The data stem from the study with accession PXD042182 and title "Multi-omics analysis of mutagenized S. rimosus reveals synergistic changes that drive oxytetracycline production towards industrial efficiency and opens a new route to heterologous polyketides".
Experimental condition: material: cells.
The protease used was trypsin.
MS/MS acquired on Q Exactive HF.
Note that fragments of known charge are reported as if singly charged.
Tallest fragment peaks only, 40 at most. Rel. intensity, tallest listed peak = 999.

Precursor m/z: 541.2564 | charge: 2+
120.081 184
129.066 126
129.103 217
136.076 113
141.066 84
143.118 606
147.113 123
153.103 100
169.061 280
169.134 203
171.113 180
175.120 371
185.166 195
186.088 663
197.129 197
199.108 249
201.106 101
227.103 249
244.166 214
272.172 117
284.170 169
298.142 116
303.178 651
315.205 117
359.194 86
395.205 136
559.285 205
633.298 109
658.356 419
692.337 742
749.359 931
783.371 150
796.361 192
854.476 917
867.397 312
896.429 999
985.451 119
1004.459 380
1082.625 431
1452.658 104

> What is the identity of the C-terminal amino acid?
R = arginine.

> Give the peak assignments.
m/z 896.429: y7
m/z 749.359: y6
m/z 692.337: y5
m/z 186.088: b2
m/z 303.178: y2
m/z 175.120: y1
m/z 169.061: b2-NH3
m/z 120.081: imm F
m/z 298.142: y4 2+
m/z 136.076: imm Y

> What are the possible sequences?
1. GQFGPYEQR (very strong)